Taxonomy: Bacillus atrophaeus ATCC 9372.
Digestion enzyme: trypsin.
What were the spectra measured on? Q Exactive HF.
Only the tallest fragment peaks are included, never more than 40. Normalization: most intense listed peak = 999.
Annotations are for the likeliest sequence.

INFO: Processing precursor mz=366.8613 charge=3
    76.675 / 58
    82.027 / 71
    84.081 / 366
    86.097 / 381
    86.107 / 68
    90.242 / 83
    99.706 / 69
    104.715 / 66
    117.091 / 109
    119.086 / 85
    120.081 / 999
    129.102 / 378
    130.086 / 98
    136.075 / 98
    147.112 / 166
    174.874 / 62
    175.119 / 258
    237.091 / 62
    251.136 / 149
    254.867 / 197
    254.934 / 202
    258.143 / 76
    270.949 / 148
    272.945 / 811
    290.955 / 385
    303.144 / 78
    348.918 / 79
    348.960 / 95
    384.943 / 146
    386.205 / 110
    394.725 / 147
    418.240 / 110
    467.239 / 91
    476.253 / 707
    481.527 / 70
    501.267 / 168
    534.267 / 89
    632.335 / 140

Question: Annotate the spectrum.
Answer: {"175.119": "y(1)", "418.240": "y(3)", "632.335": "y(5)", "394.725": "y(6)++", "476.253": "y(7)++", "467.239": "b(3)", "386.205": "y(6)-NH3++", "534.267": "int(YRVD)", "84.081": "imm. K-NH3", "120.081": "imm. F", "136.075": "imm. Y"}

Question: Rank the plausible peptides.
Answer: FYRVDKDR
Estimated confidence: 99%

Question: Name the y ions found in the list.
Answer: y1, y3, y5, y6 and y7.